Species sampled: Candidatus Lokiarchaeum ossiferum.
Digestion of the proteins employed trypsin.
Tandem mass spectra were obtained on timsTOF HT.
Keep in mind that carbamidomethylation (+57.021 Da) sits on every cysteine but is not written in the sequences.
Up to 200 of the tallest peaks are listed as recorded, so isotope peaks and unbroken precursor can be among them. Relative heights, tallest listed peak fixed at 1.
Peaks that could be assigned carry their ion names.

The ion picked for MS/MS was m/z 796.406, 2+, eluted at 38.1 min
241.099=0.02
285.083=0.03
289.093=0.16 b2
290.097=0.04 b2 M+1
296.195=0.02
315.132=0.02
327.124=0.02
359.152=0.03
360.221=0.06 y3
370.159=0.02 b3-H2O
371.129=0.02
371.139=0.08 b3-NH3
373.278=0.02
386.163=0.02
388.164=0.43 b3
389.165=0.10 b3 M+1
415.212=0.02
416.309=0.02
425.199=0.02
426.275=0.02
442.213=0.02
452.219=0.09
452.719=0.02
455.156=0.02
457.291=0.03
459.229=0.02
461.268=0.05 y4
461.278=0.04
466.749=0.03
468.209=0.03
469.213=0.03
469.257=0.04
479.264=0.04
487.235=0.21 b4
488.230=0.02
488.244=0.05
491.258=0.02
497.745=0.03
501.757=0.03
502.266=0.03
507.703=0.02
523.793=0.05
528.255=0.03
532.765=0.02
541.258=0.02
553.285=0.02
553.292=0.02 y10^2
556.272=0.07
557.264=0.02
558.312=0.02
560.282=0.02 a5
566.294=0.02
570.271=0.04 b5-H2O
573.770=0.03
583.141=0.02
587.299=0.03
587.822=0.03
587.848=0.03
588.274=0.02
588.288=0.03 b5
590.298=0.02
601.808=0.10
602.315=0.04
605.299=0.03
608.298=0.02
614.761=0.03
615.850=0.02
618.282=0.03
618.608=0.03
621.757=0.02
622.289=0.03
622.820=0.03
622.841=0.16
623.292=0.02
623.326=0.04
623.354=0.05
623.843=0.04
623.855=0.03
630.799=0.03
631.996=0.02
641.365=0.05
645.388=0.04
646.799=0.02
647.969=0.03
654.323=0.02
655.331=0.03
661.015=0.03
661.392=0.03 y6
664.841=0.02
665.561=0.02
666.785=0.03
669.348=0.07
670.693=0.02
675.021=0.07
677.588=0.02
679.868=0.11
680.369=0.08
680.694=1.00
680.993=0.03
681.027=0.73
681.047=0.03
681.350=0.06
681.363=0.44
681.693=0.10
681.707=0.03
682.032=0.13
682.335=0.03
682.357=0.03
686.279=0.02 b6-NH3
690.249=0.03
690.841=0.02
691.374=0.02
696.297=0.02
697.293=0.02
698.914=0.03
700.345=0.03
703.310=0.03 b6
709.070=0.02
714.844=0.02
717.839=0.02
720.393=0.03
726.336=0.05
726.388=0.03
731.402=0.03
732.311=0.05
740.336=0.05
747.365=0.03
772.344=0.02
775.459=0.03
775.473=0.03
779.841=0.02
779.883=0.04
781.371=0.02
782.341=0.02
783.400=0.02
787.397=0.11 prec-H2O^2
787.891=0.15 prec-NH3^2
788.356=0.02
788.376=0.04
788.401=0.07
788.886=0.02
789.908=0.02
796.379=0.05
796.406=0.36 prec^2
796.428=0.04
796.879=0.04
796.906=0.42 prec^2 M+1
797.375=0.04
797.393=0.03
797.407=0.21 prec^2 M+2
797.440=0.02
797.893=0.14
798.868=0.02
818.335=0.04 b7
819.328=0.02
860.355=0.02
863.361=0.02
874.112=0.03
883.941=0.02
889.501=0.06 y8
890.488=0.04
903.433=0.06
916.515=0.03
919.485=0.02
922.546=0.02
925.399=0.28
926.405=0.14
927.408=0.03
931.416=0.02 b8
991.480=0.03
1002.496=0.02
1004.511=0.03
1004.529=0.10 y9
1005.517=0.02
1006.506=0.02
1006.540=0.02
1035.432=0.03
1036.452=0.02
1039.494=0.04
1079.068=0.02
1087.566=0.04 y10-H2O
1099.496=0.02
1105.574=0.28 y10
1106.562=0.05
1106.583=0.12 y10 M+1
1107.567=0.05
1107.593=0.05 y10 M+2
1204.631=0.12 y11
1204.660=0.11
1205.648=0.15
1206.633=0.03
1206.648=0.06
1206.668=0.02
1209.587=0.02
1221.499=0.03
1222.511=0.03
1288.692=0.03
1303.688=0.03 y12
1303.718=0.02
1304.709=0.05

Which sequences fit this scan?
CQVVTDDLTVTNVK [0.99]

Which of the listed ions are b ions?
b2, b3, b4, b5, b6, b7 and b8.

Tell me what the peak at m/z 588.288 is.
m/z 588.288 corresponds to b5, i.e. the first 5 residues (CQVVT), charge 1+.

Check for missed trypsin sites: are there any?
Zero.

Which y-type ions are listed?
y3, y4, y6, y8, y9, y10, y11 and y12.